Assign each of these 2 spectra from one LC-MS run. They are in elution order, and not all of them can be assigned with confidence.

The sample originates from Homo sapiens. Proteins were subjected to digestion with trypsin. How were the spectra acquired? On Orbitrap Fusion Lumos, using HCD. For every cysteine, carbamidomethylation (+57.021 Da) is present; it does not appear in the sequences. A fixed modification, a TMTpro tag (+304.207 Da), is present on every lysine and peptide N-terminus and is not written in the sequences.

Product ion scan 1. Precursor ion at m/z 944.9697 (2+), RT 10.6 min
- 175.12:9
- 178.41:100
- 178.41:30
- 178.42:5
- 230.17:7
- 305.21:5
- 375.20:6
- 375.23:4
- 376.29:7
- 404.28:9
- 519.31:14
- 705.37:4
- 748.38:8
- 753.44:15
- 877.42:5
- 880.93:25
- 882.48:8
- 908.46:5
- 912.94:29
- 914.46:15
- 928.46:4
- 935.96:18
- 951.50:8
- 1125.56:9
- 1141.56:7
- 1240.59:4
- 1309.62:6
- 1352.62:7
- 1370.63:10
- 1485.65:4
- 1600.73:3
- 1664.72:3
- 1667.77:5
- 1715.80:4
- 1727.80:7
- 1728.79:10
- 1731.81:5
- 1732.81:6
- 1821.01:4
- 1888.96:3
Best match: no peptide assigned

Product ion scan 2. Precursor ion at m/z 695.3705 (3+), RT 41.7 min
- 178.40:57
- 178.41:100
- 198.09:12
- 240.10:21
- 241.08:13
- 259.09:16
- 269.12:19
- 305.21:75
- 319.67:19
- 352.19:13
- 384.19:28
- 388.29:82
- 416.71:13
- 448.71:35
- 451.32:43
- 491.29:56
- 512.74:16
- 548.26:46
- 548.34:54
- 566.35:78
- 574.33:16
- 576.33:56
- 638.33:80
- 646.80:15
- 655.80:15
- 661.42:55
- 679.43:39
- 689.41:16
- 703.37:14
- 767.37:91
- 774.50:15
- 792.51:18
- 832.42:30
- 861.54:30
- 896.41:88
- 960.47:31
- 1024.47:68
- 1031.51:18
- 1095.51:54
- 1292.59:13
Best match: WM(ox)EEQAQS(-h2o)LIDK
Probability correct: 0.65
Close rivals: WM(ox)EEQAQSLID(-h2o)K (0.25)
Too few site-determining ions to place the modification firmly.
Protein: U1 small nuclear ribonucleoprotein C (SNRPC, P09234); Position in protein: 41-52
Peaks accounted for for the leading candidate:
- 451.32: y1
- 566.35: y2
- 679.43: y3
- 792.51: y4
- 861.54: y5
- 491.29: b1
- 638.33: b2
- 767.37: b3
- 896.41: b4
- 1024.47: b5
- 1095.51: b6
- 1292.59: b8
- 548.34: y2-H2O
- 661.42: y3-H2O
- 774.50: y4-H2O
- 574.33: b2-CH4SO
- 703.37: b3-CH4SO
- 832.42: b4-CH4SO
- 960.47: b5-CH4SO
- 1031.51: b6-CH4SO
- 198.09: QS(-h2o) internal
- 241.08: EE-H2O internal
- 259.09: EE internal
- 269.12: AQS(-h2o) internal
- 305.21: whole tag